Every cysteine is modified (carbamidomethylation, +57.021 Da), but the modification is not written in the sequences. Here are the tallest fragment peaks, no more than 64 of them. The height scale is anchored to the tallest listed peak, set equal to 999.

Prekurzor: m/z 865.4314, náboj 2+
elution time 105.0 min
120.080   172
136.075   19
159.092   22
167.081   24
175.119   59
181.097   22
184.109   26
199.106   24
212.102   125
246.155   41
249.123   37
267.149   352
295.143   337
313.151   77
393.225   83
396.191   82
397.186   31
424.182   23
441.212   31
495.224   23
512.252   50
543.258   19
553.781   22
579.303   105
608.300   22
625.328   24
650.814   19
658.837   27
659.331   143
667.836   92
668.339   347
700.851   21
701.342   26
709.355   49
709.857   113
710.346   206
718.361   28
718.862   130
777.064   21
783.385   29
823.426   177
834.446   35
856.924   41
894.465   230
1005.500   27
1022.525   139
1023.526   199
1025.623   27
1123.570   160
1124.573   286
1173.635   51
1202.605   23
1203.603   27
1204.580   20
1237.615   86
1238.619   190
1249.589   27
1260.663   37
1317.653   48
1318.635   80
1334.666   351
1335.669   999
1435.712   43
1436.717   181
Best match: FFTPNTQAIMWFAR
Posterior probability: 0.99
Mods: none
Error: +2.1 ppm
Backbone bonds with an ion: 12 of 13
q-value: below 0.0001
Neutral mass: 1728.848 Da
Fragment assignments:
175.119 → y1
246.155 → y2
393.225 → y3
579.303 → y4
710.346 → y5
823.426 → y6
894.465 → y7
1022.525 → y8
1123.570 → y9
1237.615 → y10
1334.666 → y11
667.836 → y11^2+
1435.712 → y12
718.361 → y12^2+
295.143 → b2
396.191 → b3
1005.500 → y8-17
553.781 → y9-17^2+
658.837 → y11-18^2+
709.355 → y12-18^2+
783.385 → y13-17^2+
267.149 → a2
181.097 → int(TP-18)
184.109 → int(PN-28)
199.106 → int(TP)
212.102 → int(PN)
249.123 → int(FT)
313.151 → int(TPN)
441.212 → int(PNTQ)
625.328 → int(PNTQAI)
120.080 → imm(F)
159.092 → imm(W)

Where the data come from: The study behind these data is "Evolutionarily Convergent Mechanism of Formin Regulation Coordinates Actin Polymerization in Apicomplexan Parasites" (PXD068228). The material is from Toxoplasma gondii ME49. Recorded for this sample: strain: ME49; extract: in-gel tryptic digest. Enzyme: trypsin. The instrument in this experiment was Orbitrap Eclipse.